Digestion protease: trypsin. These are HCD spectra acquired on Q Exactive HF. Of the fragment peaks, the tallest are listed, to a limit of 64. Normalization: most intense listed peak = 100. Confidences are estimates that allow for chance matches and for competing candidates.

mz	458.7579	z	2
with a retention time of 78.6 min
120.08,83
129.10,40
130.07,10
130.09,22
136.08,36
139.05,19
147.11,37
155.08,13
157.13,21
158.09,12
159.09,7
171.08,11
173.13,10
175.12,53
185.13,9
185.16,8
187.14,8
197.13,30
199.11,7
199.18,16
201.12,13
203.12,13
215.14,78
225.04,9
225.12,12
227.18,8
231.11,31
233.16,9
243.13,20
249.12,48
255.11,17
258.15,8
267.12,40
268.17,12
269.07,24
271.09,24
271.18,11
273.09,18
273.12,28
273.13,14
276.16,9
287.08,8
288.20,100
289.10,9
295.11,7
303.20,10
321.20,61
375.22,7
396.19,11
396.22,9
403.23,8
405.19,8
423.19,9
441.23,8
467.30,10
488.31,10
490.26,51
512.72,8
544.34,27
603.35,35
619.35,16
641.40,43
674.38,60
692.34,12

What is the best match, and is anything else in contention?
ELALSDLR
Confidence: 99%

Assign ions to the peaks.
y1-17 at 158.09 | y1 at 175.12 | a2 at 215.14 | b2-18 at 225.12 | b2 at 243.13 | y2-17 at 271.18 | y2 at 288.20 | y3 at 403.23 | y4 at 490.26 | y5 at 603.35 | y6 at 674.38

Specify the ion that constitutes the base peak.
The ion y2 accounts for m/z 288.20: the last 2 residues (LR), charge 1+.